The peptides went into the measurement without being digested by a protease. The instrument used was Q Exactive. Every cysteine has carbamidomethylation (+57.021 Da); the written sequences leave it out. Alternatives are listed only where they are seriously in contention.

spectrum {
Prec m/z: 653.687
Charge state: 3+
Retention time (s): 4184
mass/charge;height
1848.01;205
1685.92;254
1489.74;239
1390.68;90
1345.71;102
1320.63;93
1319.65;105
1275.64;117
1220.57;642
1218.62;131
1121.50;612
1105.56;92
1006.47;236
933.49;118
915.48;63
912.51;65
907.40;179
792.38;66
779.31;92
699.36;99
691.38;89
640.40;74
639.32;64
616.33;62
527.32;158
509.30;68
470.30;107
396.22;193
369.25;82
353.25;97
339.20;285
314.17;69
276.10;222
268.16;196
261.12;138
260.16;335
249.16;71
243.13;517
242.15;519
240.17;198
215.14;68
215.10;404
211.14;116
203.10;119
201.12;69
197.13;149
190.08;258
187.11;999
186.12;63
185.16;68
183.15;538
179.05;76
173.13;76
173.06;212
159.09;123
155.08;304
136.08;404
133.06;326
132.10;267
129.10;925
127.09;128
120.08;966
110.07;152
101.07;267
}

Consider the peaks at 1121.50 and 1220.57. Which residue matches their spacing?
The gap is 99.07, which matches valine (V), residue mass 99.07.

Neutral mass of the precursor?
1958.039 Da [(m/z − 1.00728) × 3].

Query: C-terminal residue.
L/I = leucine or isoleucine.

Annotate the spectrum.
{"y1": 132.10, "y2": 260.16, "y4": 470.30, "y5": 527.32, "y6": 640.40, "b2": 215.10, "b7": 779.31, "b8": 907.40, "b9": 1006.47, "b10": 1121.50, "b11": 1220.57, "b12": 1319.65, "b14": 1489.74, "y2-18": 242.15, "y2-17": 243.13, "a2": 187.11, "int LGP": 268.16, "int VDV": 314.17, "int PIQ": 339.20, "int VVLG": 369.25, "int GPIQ": 396.22, "immonium Q": 101.07, "immonium Y": 136.08}

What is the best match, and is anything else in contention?
DVGSYQEKVDVVLGPIQL - 99%